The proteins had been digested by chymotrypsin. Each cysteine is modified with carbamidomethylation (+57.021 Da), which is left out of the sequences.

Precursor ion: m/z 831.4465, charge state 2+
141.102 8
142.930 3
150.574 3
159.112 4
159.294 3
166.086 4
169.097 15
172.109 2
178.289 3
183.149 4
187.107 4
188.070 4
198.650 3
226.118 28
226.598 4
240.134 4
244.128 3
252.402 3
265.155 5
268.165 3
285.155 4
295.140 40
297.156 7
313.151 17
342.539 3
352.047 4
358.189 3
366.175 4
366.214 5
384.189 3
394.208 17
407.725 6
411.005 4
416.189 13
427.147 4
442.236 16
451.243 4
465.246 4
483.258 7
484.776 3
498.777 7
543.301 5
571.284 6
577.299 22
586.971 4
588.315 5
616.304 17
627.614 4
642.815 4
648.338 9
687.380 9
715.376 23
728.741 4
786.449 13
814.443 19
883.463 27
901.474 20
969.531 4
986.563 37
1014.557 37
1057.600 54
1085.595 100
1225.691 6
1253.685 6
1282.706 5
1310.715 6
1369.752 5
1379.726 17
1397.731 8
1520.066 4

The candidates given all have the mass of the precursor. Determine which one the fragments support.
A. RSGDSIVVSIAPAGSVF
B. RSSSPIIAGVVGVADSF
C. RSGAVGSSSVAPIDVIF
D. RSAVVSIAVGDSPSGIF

A, that is, RSGDSIVVSIAPAGSVF. The matched b and y ions number 17 for A, 2 for B, 1 for C and 1 for D.

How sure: 0.99
Peak labels: 141.102 (AP-CO internal); 159.112 (VS-CO internal); 166.086 (y1); 169.097 (AP internal); 187.107 (VS internal); 226.118 (PAG internal); 240.134 (APA internal); 244.128 (GSV internal); 265.155 (y2); 297.156 (APAG internal); 313.151 (PAGS internal); 407.725 (b8^2+); 416.189 (b4); 442.236 (b9-H2O^2+); 451.243 (b9^2+); 498.777 (b10-H2O^2+); 543.301 (b11^2+); 577.299 (y6); 588.315 (a6); 616.304 (b6); 648.338 (y7); 687.380 (a7); 715.376 (b7); 786.449 (a8); 814.443 (b8); 883.463 (b9-H2O); 901.474 (b9); 986.563 (a10); 1014.557 (b10); 1057.600 (a11); 1085.595 (b11); 1225.691 (a13); 1253.685 (b13); 1282.706 (a14); 1310.715 (b14); 1369.752 (a15); 1379.726 (b15-H2O); 1397.731 (b15)